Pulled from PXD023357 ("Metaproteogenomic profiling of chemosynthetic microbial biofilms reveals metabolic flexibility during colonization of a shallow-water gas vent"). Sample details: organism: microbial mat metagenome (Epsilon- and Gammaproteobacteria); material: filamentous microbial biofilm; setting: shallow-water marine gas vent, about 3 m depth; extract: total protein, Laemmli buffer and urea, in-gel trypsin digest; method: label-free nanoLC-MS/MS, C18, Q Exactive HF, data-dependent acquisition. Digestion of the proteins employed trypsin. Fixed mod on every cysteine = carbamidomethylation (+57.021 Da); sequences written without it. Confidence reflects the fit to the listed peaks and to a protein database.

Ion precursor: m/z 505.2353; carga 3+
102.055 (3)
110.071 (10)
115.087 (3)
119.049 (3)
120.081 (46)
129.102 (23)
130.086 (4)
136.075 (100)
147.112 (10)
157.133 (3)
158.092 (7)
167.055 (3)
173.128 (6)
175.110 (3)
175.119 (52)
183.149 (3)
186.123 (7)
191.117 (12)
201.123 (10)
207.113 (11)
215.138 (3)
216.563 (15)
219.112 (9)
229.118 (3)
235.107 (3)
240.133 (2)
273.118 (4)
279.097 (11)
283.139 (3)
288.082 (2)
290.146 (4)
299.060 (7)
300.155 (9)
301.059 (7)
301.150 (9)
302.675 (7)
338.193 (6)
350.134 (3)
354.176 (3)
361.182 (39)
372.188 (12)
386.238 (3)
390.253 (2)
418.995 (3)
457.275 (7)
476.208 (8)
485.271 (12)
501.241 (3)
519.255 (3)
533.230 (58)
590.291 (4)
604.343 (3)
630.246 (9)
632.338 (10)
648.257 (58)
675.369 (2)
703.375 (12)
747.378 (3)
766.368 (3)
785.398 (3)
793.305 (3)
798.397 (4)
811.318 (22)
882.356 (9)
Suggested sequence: GKDIAFAYDGDADR [high]
PTMs: none; Explained intensity: 77%; Bond coverage: 11 of 13
Peak labels:
102.055 (3) = none
110.071 (10) = none
115.087 (3) = none
119.049 (3) = none
120.081 (46) = immonium F
129.102 (23) = none
130.086 (4) = none
136.075 (100) = immonium Y
147.112 (10) = none
157.133 (3) = none
158.092 (7) = y_1-NH3
167.055 (3) = none
173.128 (6) = none
175.110 (3) = none
175.119 (52) = y_1
183.149 (3) = none
186.123 (7) = b_2
191.117 (12) = int AF-CO
201.123 (10) = int DI-CO
207.113 (11) = int AY-CO
215.138 (3) = none
216.563 (15) = none
219.112 (9) = int AF
229.118 (3) = int DI
235.107 (3) = int AY
240.133 (2) = none
273.118 (4) = y_2-NH3
279.097 (11) = int YD
283.139 (3) = b_3-H2O
288.082 (2) = int DGD
290.146 (4) = y_2
299.060 (7) = none
300.155 (9) = int DIA
301.059 (7) = none
301.150 (9) = b_3
302.675 (7) = none
338.193 (6) = none
350.134 (3) = int AYD
354.176 (3) = none
361.182 (39) = y_3
372.188 (12) = none
386.238 (3) = none
390.253 (2) = none
418.995 (3) = none
457.275 (7) = a_5
476.208 (8) = y_4
485.271 (12) = b_5
501.241 (3) = none
519.255 (3) = none
533.230 (58) = y_5
590.291 (4) = none
604.343 (3) = a_6
630.246 (9) = y_6-H2O
632.338 (10) = b_6
648.257 (58) = y_6
675.369 (2) = none
703.375 (12) = b_7
747.378 (3) = none
766.368 (3) = none
785.398 (3) = none
793.305 (3) = y_7-H2O
798.397 (4) = none
811.318 (22) = y_7
882.356 (9) = y_8